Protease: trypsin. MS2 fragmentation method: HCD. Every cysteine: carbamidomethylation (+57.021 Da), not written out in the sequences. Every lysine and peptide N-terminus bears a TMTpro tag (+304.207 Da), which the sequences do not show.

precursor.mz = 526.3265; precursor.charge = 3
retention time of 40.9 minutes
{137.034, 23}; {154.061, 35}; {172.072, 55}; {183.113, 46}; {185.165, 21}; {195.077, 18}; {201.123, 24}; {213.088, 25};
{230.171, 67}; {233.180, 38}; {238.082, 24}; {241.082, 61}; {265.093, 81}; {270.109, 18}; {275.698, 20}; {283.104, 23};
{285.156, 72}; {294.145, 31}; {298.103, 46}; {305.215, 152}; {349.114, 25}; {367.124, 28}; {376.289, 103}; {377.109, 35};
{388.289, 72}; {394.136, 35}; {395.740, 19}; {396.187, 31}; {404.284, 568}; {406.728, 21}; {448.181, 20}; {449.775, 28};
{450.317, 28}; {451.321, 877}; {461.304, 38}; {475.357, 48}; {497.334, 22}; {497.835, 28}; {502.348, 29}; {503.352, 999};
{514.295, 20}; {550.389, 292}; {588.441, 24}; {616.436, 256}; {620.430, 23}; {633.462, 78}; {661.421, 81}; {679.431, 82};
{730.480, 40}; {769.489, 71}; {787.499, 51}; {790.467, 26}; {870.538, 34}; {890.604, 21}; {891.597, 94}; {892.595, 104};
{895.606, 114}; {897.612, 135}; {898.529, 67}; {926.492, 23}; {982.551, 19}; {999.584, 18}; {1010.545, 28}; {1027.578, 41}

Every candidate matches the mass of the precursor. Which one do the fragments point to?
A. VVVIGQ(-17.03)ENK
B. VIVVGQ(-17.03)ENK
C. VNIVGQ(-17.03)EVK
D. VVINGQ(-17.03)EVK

Selected: D, VVINGQ(-17.03)EVK. Count of matched b and y ions: 3 for A, 3 for B, 11 for C and 13 for D.

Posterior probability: 0.90
Assignments: y1 = 451.32, y2 = 550.39, y2++ = 275.70, y3 = 679.43, y4 = 790.47, y4++ = 395.74, b1 = 404.28, b2 = 503.35, b3 = 616.44, b4 = 730.48, b5 = 787.50, b6 = 898.53, b7 = 1027.58, y3-H2O = 661.42, b5-H2O = 769.49, b7-NH3 = 1010.55, a1 = 376.29, a2 = 475.36, a3 = 588.44, a6 = 870.54, a7 = 999.58, NG internal = 172.07, Q(-17.03)E-CO internal = 213.09, Q(-17.03)E internal = 241.08, NGQ(-17.03) internal = 283.10, ING internal = 285.16, GQ(-17.03)E internal = 298.10, INGQ(-17.03) internal = 396.19, cleaved tag = 305.22